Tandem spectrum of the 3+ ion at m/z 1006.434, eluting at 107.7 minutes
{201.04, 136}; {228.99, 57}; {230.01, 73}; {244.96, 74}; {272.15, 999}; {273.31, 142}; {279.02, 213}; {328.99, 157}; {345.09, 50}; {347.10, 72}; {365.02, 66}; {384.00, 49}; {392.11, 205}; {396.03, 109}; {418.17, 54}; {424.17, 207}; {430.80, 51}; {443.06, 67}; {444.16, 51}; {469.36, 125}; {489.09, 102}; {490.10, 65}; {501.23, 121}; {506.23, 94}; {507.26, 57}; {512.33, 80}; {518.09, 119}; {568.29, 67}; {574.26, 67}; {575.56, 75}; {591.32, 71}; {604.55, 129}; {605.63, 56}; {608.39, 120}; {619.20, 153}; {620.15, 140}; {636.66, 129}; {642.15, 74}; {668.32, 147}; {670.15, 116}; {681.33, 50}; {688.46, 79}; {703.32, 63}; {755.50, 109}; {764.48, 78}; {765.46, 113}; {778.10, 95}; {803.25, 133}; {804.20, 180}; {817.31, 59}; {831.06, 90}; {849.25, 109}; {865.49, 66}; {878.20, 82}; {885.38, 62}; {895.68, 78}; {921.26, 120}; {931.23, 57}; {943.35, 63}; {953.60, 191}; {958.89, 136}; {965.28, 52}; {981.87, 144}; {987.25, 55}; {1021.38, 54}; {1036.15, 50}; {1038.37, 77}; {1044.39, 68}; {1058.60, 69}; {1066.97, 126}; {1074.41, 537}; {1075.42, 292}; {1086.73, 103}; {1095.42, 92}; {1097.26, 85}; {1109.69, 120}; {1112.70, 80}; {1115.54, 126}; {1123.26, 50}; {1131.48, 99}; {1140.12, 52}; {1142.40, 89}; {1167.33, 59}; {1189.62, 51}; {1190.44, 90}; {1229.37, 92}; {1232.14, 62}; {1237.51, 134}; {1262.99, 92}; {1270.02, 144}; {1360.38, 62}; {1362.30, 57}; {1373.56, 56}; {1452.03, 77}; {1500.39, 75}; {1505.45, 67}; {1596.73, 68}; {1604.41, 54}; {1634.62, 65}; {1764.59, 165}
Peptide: DLYDYVDDNPFFEM(ox)YPVDYVNDPR (confident)
Modifications: oxidation on M14
Monoisotopic mass: 3016.2749 Da
Explained intensity: 30%
Cleavages seen: 10 of 23
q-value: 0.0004
Protein's organism: Filifactor alocis
Order not shown by the fragments: D1-L2, D4-Y5, V6-F11, F12-E13, P16-V17, D18-V20, N21-D22, P23-R24
Labelled peaks:
| m/z | ion |
|---|---|
| 201.04 | a2 |
| 228.99 | b2 |
| 272.15 | y2 |
| 392.11 | b3 |
| 489.09 | b4-H2O or y8 2+ |
| 501.23 | y4 |
| 619.20 | y10 2+ |
| 670.15 | b5 |
| 817.31 | b13 2+ |
| 831.06 | y13 2+ |
| 878.20 | y7 |
| 1074.41 | y9 |
| 1075.42 | y9 13C |
| 1095.42 | b9-H2O |
| 1237.51 | y10 |
| 1373.56 | b22 2+ |

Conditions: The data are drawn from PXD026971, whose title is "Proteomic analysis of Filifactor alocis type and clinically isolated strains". Taxon: Filifactor alocis. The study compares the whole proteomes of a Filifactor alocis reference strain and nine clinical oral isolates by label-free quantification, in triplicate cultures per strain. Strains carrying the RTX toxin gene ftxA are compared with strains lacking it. Experimental condition: material: cells; medium: fastidious anaerobe agar; time: 3 days; extract: tryptic digest (PreOmics iST). Digestion of the proteins employed trypsin. Acquisition: HCD on Orbitrap Fusion. Low-resolution MS/MS; allow 0.5 m/z on fragment masses.